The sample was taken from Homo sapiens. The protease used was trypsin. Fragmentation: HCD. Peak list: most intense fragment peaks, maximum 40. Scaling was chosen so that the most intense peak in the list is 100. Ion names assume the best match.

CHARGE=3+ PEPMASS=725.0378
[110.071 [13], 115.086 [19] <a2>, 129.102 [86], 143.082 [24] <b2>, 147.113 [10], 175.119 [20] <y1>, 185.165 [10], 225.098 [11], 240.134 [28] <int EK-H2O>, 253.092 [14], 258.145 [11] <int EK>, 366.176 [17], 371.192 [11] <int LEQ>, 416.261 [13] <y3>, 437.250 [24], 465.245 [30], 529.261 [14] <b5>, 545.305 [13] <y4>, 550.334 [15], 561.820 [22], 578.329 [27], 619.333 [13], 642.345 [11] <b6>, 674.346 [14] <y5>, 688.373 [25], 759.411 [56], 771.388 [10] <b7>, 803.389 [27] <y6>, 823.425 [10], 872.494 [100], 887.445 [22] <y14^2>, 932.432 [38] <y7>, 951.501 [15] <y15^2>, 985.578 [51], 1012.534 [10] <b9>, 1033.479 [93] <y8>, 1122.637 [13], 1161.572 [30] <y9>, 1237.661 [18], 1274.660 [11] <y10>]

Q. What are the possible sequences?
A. AAEKELEQLKTEEEELQR - high, 99%

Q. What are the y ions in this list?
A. y1, y3, y4, y5, y6, y7, y8, y9, y10, y14 and y15.

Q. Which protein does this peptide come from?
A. Outer kinetochore KNL1 complex subunit KNL1 (KNL1, Q8NG31), residues 2080 to 2097.

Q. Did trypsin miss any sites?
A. 2, on the C-terminal side of K4 and K10.